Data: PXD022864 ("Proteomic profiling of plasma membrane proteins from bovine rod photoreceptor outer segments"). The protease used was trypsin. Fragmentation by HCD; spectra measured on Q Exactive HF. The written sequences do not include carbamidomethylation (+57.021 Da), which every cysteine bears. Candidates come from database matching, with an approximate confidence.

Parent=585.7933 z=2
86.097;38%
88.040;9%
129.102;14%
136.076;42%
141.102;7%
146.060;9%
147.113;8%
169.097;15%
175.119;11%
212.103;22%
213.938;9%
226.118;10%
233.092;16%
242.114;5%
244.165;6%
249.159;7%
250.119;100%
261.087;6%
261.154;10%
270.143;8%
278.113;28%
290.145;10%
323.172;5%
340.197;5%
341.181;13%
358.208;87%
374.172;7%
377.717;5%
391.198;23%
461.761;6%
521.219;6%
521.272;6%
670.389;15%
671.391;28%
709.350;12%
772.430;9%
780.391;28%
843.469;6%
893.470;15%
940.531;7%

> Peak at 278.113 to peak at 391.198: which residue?
Gap: 113.085 | Match: leucine or isoleucine (L/I) | Residue mass: 113.084

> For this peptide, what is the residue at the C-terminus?
Lysine, symbol K.

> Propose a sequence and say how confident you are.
{"NYLASTYPNK": "near certain"}

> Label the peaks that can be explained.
{"86.097": "immonium L/I", "129.102": "y1-18", "136.076": "immonium Y", "147.113": "y1", "212.103": "PN internal", "250.119": "a2", "261.087": "b2-17", "261.154": "y2", "278.113": "b2", "340.197": "y3-18", "341.181": "y3-17", "358.208": "y3", "374.172": "b3-17", "391.198": "b3", "521.272": "y4", "709.350": "y6", "780.391": "y7", "893.470": "y8"}

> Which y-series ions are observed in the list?
y1, y2, y3, y4, y6, y7 and y8.

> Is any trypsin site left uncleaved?
Zero missed sites.